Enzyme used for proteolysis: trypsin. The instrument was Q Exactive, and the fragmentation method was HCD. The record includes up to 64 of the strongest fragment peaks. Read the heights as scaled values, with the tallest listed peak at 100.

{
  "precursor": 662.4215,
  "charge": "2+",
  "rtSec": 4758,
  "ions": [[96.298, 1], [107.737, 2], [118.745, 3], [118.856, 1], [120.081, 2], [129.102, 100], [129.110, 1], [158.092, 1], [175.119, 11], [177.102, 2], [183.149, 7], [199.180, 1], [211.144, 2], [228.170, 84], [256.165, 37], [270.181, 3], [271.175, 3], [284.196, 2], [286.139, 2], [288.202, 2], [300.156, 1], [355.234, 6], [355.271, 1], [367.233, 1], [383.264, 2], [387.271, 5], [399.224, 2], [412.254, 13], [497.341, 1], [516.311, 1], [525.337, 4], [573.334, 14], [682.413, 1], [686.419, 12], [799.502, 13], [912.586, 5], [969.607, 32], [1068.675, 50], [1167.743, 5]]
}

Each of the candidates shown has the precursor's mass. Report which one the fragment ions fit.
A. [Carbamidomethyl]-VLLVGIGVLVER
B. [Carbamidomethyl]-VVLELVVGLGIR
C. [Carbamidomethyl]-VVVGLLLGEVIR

C ([Carbamidomethyl]-VVVGLLLGEVIR).

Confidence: 85%
Annotation: a(1) at 129.102, y(1)-NH3 at 158.092, y(1) at 175.119, a(2) at 228.170, b(2) at 256.165, internal VGL at 270.181, y(2)-NH3 at 271.175, internal GLL at 284.196, internal GEV at 286.139, y(2) at 288.202, internal LGE at 300.156, b(3) at 355.234, internal VGLL at 383.264, y(3) at 387.271, internal LGEV at 399.224, b(4) at 412.254, a(5) at 497.341, y(4) at 516.311, b(5) at 525.337, y(5) at 573.334, y(6) at 686.419, y(7) at 799.502, y(8) at 912.586, y(9) at 969.607, y(10) at 1068.675, y(11) at 1167.743